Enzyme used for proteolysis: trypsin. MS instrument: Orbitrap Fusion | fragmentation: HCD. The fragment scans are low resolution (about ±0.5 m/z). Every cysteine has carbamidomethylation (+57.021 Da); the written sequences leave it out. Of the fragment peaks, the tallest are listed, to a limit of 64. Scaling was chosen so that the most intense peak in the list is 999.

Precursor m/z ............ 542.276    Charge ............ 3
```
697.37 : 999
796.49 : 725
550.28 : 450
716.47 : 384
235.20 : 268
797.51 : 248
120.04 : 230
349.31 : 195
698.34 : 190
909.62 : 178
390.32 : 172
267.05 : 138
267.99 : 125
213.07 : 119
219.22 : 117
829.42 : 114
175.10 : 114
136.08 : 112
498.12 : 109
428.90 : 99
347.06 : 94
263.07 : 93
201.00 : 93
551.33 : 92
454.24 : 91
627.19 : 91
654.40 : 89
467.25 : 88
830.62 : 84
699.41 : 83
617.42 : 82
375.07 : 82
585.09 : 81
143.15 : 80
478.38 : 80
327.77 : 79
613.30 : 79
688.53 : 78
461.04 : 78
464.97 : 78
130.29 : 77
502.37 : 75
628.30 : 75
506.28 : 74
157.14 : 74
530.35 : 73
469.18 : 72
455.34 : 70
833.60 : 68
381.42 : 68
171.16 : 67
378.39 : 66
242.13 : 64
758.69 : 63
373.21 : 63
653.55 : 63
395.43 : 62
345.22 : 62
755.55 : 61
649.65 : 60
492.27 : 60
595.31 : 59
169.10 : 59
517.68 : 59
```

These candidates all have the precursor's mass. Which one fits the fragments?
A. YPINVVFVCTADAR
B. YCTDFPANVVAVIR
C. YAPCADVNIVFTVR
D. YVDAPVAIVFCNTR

D: YVDAPVAIVFCNTR. Ion types: b and y; matched: 4 for A, 1 for B, 4 for C and 12 for D.

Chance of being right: 99%
Assignments: 120.04 [imm F], 136.08 [imm Y], 157.14 [y1-18], 175.10 [y1], 235.20 [a2], 263.07 [b2], 349.31 [y5^2], 373.21 [y3-17], 378.39 [b3], 390.32 [y3], 464.97 [b9^2], 550.28 [y4], 551.33 [y4+i], 617.42 [a6], 697.37 [y5], 698.34 [y5+i], 716.47 [b7], 796.49 [y6], 797.51 [y6+i], 829.42 [b8], 909.62 [y7]